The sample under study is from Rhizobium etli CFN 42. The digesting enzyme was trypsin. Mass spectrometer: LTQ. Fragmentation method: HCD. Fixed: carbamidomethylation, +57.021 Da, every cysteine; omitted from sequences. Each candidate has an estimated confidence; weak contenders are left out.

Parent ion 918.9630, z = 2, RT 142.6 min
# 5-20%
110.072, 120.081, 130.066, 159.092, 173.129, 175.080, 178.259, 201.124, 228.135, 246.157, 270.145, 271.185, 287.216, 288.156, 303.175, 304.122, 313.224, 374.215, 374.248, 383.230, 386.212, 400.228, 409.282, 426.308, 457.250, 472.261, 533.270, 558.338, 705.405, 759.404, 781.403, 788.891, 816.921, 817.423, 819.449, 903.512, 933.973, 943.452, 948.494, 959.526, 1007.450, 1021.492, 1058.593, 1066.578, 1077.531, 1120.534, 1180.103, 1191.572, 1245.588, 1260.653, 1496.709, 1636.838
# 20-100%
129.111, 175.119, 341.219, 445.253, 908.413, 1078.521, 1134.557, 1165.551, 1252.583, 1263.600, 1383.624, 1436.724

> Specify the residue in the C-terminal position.
R, arginine.

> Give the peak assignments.
y1 +R 175.119, y2 +A 246.157, y5 +SAE 533.270, y8 +PYD 908.413, y9 +I 1021.492, y10 +G 1078.521, y11 +S 1165.551, y12 +S 1252.583, y13 +M 1383.624, y14 +L 1496.709, b3 +IGG 228.135, b4 +L 341.219, b8 759.404, a4 313.224

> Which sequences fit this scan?
IGGLLMSSGIPYDSAEAR (prob. 99%)

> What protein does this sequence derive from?
Vitamin B12-dependent ribonucleotide reductase (nrd, Q2K9D8), residues 553 to 570.

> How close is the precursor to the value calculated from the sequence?
The calculated value is m/z 918.9617, and the resulting error is +1.5 ppm.

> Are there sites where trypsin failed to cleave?
Count: 0.